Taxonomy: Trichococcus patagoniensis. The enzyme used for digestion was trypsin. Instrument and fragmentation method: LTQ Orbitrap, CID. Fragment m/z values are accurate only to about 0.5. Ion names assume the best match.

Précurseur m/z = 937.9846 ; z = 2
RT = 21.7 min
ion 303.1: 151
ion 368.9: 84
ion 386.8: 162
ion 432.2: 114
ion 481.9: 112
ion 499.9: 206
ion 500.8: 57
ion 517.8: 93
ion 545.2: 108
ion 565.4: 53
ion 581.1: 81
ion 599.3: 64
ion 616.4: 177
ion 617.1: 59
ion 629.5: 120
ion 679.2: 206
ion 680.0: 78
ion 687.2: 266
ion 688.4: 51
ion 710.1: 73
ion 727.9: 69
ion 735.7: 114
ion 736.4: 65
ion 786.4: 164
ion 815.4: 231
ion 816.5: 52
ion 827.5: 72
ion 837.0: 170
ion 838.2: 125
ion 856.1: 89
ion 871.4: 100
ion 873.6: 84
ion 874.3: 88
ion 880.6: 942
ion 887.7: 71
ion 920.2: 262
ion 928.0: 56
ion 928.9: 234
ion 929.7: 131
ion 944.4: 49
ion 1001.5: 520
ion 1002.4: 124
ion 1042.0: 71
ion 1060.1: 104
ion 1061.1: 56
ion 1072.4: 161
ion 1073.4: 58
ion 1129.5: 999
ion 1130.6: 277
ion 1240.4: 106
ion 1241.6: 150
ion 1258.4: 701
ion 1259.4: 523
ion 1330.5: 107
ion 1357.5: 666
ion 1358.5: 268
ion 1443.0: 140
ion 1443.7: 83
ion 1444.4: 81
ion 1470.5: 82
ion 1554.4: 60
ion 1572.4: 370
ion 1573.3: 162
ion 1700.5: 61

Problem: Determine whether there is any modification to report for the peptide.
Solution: Modifications to report: none.

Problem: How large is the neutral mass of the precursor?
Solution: Using (m/z − 1.00728) × 2, the mass is 1873.955 Da.

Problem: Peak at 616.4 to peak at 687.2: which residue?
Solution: They sit 70.8 apart, and that matches alanine (A) (residue mass 71.0).

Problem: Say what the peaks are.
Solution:
- y2 +QR, 303.1
- y3 +E, 432.2
- y4 +I, 545.2
- y5 +A, 616.4
- y6 +A, 687.2
- y7 +K, 815.4
- y8 +E, 944.4
- y9 +G, 1001.5
- y10 +A, 1072.4
- y11 +G, 1129.5
- y11(2+), 565.4
- y12 +E, 1258.4
- y13 +V, 1357.5
- y13(2+), 679.2
- y14 +I, 1470.5
- y14(2+), 735.7
- y15(2+) +T, 786.4
- y16(2+) +T, 837.0
- y17(2+) +S, 880.6
- b6, 617.1
- b9 +EGA, 874.3
- b14, 1330.5
- b15 +I, 1443.7
- b16 +E, 1572.4
- b17 +Q, 1700.5
- y12-H2O, 1240.4
- y17-H2O(2+), 871.4
- b13-H2O or y12-NH3, 1241.6
- precursor-H2O(2+), 928.9
- y7+i, 816.5
- y9+i, 1002.4
- y10+i, 1073.4
- y11+i, 1130.6
- y13+i, 1358.5
- b16+i, 1573.3

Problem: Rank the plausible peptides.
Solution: DSTTIVEGAGEKAAIEQR
Chance of being right: 0.99

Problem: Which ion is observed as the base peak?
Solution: m/z 1129.5 is assigned as y11, that is, the last 11 residues (GAGEKAAIEQR), charge 1+.

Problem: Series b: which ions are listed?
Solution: b6, b9, b14, b15, b16 and b17.